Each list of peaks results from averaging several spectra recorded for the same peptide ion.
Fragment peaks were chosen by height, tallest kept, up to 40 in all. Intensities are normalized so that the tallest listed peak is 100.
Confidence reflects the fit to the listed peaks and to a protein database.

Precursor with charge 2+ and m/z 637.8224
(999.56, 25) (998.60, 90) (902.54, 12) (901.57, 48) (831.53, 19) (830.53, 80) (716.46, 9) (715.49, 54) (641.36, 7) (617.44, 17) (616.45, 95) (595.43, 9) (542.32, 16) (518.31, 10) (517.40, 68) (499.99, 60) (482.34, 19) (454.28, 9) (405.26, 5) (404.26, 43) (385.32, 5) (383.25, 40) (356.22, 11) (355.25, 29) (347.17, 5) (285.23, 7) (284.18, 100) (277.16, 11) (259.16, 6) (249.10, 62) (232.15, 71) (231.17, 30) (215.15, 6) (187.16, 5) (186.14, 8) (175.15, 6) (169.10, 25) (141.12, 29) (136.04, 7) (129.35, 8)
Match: EFPADVVLGDGR (almost certain)
Modified residues: none | Molecular formula: C56H87N15O19 | Matched intensity: 71% | Cleavages seen: 10 of 11
Fragment ions:
175.15  y1 +R
232.15  y2 +G
347.17  y3 +D
404.26  y4 +G
517.40  y5 +L
616.45  y6 +V
715.49  y7 +V
830.53  y8 +D
901.57  y9 +A
998.60  y10 +P
499.99  y10²⁺
277.16  b2 +EF
215.15  y2-NH3
259.16  b2-H2O
542.32  b5-H2O
641.36  b6-H2O
249.10  a2
405.26  y4 M+1
518.31  y5 M+1
617.44  y6 M+1
716.46  y7 M+1
831.53  y8 M+1
902.54  y9 M+1
999.56  y10 M+1

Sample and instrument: The sample derives from Zea mays. Note that fragmentation was by HCD. Fragment masses are of low resolution, good to about 0.5 m/z.